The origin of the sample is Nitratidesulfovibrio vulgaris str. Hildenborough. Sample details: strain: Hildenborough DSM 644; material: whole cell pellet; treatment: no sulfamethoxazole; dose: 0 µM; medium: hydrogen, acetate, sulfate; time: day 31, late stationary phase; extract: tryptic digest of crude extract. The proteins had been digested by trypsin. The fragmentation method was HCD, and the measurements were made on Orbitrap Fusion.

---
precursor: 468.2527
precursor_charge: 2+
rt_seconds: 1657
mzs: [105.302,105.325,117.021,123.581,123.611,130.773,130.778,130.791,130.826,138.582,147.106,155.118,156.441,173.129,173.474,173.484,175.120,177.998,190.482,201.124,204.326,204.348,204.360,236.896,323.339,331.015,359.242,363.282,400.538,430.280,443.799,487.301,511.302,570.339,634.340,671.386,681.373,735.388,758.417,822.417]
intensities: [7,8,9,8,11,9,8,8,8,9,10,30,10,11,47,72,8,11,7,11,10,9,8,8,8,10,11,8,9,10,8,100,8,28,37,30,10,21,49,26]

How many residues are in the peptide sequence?
A total of 9 residues.

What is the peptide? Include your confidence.
  LSTM(+15.99)GALAR (confident)

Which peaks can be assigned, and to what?
173.129 → a2
175.120 → y1
201.124 → b2
359.242 → y3
430.280 → y4
487.301 → y5
570.339 → y6-CH4SO
634.340 → y6
671.386 → y7-CH4SO
735.388 → y7
758.417 → y8-CH4SO
822.417 → y8

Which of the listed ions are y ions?
y1, y3, y4, y5, y6, y7 and y8.

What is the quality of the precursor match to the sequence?
The theoretical m/z is 468.2526, which gives an error of +0.3 ppm.